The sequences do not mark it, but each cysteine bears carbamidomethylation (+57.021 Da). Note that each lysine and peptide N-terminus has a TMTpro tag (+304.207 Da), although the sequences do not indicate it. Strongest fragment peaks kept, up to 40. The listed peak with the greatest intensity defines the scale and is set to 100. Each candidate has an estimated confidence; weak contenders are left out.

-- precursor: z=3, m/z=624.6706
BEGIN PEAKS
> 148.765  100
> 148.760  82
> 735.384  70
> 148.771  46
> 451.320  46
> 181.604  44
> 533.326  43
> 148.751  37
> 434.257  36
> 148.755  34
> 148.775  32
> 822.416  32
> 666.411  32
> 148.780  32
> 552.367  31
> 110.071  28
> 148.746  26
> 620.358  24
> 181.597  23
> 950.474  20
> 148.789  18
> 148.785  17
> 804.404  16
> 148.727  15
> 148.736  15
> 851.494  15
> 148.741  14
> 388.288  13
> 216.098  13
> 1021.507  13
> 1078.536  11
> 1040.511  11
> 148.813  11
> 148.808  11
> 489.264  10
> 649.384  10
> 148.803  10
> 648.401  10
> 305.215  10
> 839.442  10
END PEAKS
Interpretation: EVSDSQAGQNTK
Est. probability: 99%
Modified residues: only the fixed ones | Molecular formula: C65[13C]14H132N18[15N]4O29 | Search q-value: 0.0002 | Protein: HIRA-interacting protein 3 (Hirip3, Q8BLH7) | Species: Mus musculus | Precursor neutral mass: 1870.990 Da
Fragment assignments: 305.215 (tag ion) | 434.257 (b1) | 451.320 (y1) | 533.326 (b2) | 552.367 (y2) | 620.358 (b3) | 648.401 (y3-H2O) | 649.384 (y3-NH3) | 666.411 (y3) | 735.384 (b4) | 804.404 (b5-H2O) | 822.416 (b5) | 851.494 (y5) | 950.474 (b6) | 1021.507 (b7) | 1078.536 (b8)

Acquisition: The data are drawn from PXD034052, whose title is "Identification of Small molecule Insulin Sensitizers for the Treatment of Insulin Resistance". The origin of the sample is Mus musculus. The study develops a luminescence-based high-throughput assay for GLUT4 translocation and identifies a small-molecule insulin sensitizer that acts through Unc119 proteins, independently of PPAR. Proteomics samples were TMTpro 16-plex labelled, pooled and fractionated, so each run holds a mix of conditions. The sample: multiplex: pooled TMTpro-16plex channels of mixed experimental conditions. The digestion used trypsin. Instrument = Orbitrap Eclipse; fragmentation = HCD.